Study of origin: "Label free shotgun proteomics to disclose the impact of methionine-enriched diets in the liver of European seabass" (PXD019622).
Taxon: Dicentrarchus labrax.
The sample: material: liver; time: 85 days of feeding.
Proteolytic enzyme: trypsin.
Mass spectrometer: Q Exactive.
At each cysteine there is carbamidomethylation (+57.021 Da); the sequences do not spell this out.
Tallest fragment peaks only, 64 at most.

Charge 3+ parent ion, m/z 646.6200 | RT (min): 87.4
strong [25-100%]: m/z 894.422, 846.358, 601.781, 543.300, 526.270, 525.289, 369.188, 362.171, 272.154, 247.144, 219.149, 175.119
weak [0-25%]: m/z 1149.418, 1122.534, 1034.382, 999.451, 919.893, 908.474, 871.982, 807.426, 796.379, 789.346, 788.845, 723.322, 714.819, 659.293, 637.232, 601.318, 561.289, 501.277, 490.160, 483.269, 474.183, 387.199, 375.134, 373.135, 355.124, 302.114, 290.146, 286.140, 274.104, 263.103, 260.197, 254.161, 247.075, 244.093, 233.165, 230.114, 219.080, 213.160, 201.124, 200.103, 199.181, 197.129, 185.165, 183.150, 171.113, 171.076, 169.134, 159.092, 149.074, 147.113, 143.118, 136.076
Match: VFDMQDWTQEDPRDR
Posterior probability: 99%
Also possible: none in contention
Modifications: none | Precursor error: +0.4 ppm | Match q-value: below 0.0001 | Neutral mass: 1936.838 Da | Order not shown by the fragments: W7-D11, P12-R13
Peak labels: 175.119 y1 | 290.146 y2 | 543.300 y4 | 272.154 y4^2 | 601.781 y9^2 | 659.293 y10^2 | 723.322 y11^2 | 788.845 y12^2 | 846.358 y13^2 | 919.893 y14^2 | 247.144 b2 | 362.171 b3 | 525.289 y4-H2O | 526.270 y4-NH3 | 999.451 y8-NH3 | 219.149 a2 | 219.080 internal DM-CO | 230.114 internal TQ | 244.093 internal QD | 247.075 internal DM | 254.161 internal PR | 263.103 internal FD | 302.114 internal DW | 355.124 internal QED-H2O | 369.188 internal DPR | 373.135 internal QED | 375.134 internal DMQ | 474.183 internal TQED | 490.160 internal DMQD | 159.092 imm(W) | 789.346 y12^2 isotope